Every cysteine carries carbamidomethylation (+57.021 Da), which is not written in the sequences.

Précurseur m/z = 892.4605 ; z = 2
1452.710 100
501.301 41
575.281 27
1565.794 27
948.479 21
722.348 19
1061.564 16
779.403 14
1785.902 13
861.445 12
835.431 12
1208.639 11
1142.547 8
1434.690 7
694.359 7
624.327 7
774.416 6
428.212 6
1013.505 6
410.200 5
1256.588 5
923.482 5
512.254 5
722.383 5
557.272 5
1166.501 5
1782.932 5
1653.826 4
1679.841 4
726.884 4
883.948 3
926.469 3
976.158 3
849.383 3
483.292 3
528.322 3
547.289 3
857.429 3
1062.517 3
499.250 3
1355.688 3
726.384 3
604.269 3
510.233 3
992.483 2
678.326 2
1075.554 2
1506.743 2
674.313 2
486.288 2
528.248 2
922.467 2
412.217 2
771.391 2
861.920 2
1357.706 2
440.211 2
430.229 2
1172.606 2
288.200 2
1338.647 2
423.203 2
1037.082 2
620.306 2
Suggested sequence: AFLPVNESFGFTADLR (99%)
Molecular formula: C83H122N20O24 | Precursor mass error: +6.9 ppm | Matched intensity: 40% | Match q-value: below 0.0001 | Observed mass: 1782.906 Da
Fragment ions: 288.200 = y2 | 440.211 = internal PVNE | 528.322 = b5 | 674.313 = internal PVNESF | 678.326 = y12²⁺ | 722.383 = y6 | 771.391 = b7 | 779.403 = y7 | 883.948 = prec-NH3²⁺ | 926.469 = y8 | 1013.505 = y9 | 1062.517 = b10 | 1142.547 = y10 | 1256.588 = y11 | 1338.647 = y12-NH3 | 1434.690 = y13-H2O | 1452.710 = y13 | 1565.794 = y14

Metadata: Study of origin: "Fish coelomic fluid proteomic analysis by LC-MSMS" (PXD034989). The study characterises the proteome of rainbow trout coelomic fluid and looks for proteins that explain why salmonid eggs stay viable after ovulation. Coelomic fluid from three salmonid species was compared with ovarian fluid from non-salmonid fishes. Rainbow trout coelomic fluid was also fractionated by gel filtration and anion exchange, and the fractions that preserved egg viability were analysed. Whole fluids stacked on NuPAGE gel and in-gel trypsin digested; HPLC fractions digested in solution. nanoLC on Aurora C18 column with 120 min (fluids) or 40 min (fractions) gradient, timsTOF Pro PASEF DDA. Proteins were subjected to digestion with trypsin. Instrument = timsTOF Pro.